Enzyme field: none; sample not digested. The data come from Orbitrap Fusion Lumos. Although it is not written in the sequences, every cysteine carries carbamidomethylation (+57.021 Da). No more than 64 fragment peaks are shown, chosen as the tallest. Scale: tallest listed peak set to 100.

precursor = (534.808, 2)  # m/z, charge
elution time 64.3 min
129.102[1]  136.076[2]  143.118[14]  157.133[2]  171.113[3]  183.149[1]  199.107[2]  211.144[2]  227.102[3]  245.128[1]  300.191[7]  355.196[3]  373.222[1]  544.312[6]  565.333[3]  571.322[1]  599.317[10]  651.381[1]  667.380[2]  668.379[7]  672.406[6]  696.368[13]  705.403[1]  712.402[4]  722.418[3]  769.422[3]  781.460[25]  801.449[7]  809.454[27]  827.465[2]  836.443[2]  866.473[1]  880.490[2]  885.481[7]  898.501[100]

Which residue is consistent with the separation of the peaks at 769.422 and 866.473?
Difference 97.051, in line with proline (P) (residue mass 97.053).

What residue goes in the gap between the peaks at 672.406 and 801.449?
The two peaks differ by 129.043; this matches glutamate (E), residue mass 129.043.

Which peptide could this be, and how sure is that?
GLPEKPFPLA
Confidence: 99%

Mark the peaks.
143.118 a2; 171.113 b2; 183.149 LP-28 internal; 199.107 PE-28 internal; 211.144 LP internal; 227.102 PE internal; 245.128 PF internal; 300.191 y3; 355.196 PEK internal; 373.222 KPF internal; 544.312 y5; 599.317 PEKPF internal; 672.406 y6; 696.368 PEKPFP internal; 769.422 b7; 801.449 y7; 866.473 b8; 880.490 y8-18; 898.501 y8

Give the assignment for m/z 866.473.
The m/z 866.473 peak is b8, meaning the first 8 residues (GLPEKPFP), charge 1+.

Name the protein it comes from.
1-phosphatidylinositol 4,5-bisphosphate phosphodiesterase beta-2 (PLCB2, Q00722, Homo sapiens), residues 839 to 848.

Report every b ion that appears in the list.
b2, b7 and b8.